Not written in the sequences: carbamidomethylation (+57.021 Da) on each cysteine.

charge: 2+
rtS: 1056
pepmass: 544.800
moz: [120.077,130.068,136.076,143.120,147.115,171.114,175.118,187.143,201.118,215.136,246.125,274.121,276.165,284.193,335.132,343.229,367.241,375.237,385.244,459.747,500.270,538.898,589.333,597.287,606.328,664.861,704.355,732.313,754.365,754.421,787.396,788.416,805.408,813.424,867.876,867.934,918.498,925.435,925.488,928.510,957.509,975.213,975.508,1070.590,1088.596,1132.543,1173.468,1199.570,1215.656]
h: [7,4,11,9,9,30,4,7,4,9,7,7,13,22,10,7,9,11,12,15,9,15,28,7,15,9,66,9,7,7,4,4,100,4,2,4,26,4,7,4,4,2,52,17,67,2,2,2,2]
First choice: LGLTDDVVTR (0.99)
PTMs: none
Theoretical neutral mass: 1087.5873 Da
Bonds covered: 8 of 9
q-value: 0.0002
Order not shown by the fragments: D6-V7
Peaks accounted for: {"a2": 143.120, "b2": 171.114, "y1": 175.118, "y2": 276.165, "b3": 284.193, "b4-H2O": 367.241, "y3": 375.237, "b4": 385.244, "y8++": 459.747, "b5": 500.270, "y5": 589.333, "b6-H2O": 597.287, "y6": 704.355, "y7-H2O": 787.396, "y7": 805.408, "b8": 813.424, "y8": 918.498, "y9-H2O": 957.509, "y9": 975.508, "p": 1088.596}

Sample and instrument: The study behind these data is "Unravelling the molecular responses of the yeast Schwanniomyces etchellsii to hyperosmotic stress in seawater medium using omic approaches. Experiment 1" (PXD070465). The digesting enzyme was trypsin. Spectra from TripleTOF 6600+.